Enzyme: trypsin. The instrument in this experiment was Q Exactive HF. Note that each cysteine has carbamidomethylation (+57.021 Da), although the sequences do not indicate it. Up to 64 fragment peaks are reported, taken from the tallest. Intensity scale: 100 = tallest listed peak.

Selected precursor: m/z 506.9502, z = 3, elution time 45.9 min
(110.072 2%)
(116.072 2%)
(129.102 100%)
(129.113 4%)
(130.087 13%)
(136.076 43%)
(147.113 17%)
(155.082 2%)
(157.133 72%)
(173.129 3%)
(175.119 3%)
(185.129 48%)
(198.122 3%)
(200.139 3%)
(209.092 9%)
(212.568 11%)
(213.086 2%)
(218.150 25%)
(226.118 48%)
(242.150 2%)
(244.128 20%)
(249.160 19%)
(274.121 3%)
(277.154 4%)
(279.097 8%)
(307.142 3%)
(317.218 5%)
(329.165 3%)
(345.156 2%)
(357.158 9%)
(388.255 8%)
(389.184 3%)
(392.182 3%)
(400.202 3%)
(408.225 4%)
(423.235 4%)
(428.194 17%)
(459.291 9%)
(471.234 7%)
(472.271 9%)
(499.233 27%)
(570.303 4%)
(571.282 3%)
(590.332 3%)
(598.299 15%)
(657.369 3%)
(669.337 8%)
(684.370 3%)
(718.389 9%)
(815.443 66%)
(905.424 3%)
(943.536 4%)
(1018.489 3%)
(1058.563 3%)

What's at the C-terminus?
Lysine, i.e. K.

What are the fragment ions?
147.113 → y1 +K
218.150 → y2 +A
317.218 → y3 +V
388.255 → y4 +A
459.291 → y5 +A
590.332 → y6 +M
718.389 → y8 +GA
815.443 → y9 +P
408.225 → y9^2
943.536 → y10 +K
472.271 → y10^2
1058.563 → y11 +D
185.129 → b2 +LA
129.102 → y1-H2O
130.087 → y1-NH3
200.139 → y2-H2O
157.133 → a2
155.082 → internal PG
226.118 → internal PGA
242.150 → internal AAV
244.128 → internal DK
249.160 → internal LY-CO
274.121 → internal AMA
277.154 → internal LY
279.097 → internal YD
345.156 → internal AMAA
357.158 → internal PGAM
392.182 → internal LYD
428.194 → internal PGAMA
499.233 → internal PGAMAA
136.076 → Imm-Y

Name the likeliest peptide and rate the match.
LALYDKPGAMAAVAK
Reliability: 0.99
Lower-ranked matches: none close